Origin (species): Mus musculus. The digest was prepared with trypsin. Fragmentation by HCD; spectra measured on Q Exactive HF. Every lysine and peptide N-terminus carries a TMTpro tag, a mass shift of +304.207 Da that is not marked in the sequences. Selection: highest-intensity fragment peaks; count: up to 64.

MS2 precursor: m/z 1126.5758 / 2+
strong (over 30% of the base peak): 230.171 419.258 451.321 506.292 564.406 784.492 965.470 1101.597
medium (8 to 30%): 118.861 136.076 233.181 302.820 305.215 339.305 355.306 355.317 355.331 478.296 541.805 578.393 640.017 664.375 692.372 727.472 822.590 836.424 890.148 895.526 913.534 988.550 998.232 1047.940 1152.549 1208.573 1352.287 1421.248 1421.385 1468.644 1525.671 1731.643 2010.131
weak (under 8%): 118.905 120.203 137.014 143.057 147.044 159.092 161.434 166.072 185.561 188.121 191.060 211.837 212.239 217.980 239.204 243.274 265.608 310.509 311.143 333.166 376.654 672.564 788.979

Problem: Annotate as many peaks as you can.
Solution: y1 = 451.32 | y2 = 564.41 | y3 = 727.47 | y4 = 784.49 | y5 = 913.53 | y7 = 1101.60 | b1 = 419.26 | b2 = 506.29 | b3 = 692.37 | b5 = 836.42 | b6 = 965.47 | b8 = 1208.57 | b10 = 1468.64 | b11 = 1525.67 | y5-H2O = 895.53 | a2 = 478.30 | a3 = 664.38 | Y immonium = 136.08 | W immonium = 159.09 | whole tag = 305.22

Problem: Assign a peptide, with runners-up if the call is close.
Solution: NSWGSEWGMEGYIK (very strong)

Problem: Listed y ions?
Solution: y1, y2, y3, y4, y5 and y7.

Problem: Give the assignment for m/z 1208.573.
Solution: m/z 1208.573 is identified as b8, representing the first 8 residues (NSWGSEWG), charge 1+.

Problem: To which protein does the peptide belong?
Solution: Procathepsin L (Ctsl, P06797), residues 300 to 313.

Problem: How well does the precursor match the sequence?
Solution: Theory gives m/z 1126.5687; the error is then +6.3 ppm.